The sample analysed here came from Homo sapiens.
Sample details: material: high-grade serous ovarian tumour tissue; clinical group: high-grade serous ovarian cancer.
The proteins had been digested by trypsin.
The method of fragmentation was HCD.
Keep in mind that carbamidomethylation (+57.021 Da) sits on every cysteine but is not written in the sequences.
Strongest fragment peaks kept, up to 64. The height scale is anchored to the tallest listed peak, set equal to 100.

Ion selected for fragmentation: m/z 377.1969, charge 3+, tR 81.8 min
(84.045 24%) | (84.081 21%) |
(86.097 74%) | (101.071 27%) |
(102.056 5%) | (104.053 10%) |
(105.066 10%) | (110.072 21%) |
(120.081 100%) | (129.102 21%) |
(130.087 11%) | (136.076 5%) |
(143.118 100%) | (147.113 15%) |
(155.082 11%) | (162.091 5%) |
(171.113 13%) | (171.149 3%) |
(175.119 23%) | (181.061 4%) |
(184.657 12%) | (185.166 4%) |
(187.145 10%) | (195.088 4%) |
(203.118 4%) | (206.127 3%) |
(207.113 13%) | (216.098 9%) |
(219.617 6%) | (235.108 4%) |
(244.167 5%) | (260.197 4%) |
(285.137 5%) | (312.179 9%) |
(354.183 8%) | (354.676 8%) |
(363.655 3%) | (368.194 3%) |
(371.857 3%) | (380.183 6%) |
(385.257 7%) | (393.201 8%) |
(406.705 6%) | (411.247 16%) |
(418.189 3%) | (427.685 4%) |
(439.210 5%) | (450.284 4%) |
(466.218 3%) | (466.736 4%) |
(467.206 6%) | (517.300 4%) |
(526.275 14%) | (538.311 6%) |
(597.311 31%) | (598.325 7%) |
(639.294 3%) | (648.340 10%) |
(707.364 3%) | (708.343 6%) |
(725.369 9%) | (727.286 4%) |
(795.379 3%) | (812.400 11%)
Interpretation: GIFSQADVHR 0.99
Modified residues: none; Error: +1.1 ppm; Matched intensity: 67%; Backbone bonds with an ion: 8 of 9; Observed mass: 1128.569 Da; Stretches of unproven order: G1-I2
Marked peaks:
(84.045 24%) "Imm-Q-NH3" | (84.081 21%) "?" |
(86.097 74%) "Imm-L/I" | (101.071 27%) "Imm-Q" |
(102.056 5%) "?" | (104.053 10%) "?" |
(105.066 10%) "?" | (110.072 21%) "Imm-H" |
(120.081 100%) "Imm-F" | (129.102 21%) "?" |
(130.087 11%) "?" | (136.076 5%) "?" |
(143.118 100%) "a2+" | (147.113 15%) "?" |
(155.082 11%) "?" | (162.091 5%) "?" |
(171.113 13%) "b2+" | (171.149 3%) "?" |
(175.119 23%) "y1+" | (181.061 4%) "?" |
(184.657 12%) "?" | (185.166 4%) "?" |
(187.145 10%) "?" | (195.088 4%) "?" |
(203.118 4%) "?" | (206.127 3%) "y3++" |
(207.113 13%) "int. FS-CO" | (216.098 9%) "int. SQ" |
(219.617 6%) "?" | (235.108 4%) "int. FS" |
(244.167 5%) "?" | (260.197 4%) "?" |
(285.137 5%) "?" | (312.179 9%) "y2+" |
(354.183 8%) "y6-H2O++" | (354.676 8%) "y6-NH3++" |
(363.655 3%) "?" | (368.194 3%) "?" |
(371.857 3%) "?" | (380.183 6%) "?" |
(385.257 7%) "?" | (393.201 8%) "?" |
(406.705 6%) "y7++" | (411.247 16%) "y3+" |
(418.189 3%) "?" | (427.685 4%) "?" |
(439.210 5%) "?" | (450.284 4%) "?" |
(466.218 3%) "?" | (466.736 4%) "?" |
(467.206 6%) "?" | (517.300 4%) "?" |
(526.275 14%) "y4+" | (538.311 6%) "?" |
(597.311 31%) "y5+" | (598.325 7%) "?" |
(639.294 3%) "?" | (648.340 10%) "?" |
(707.364 3%) "y6-H2O+" | (708.343 6%) "y6-NH3+" |
(725.369 9%) "y6+" | (727.286 4%) "?" |
(795.379 3%) "y7-NH3+" | (812.400 11%) "y7+"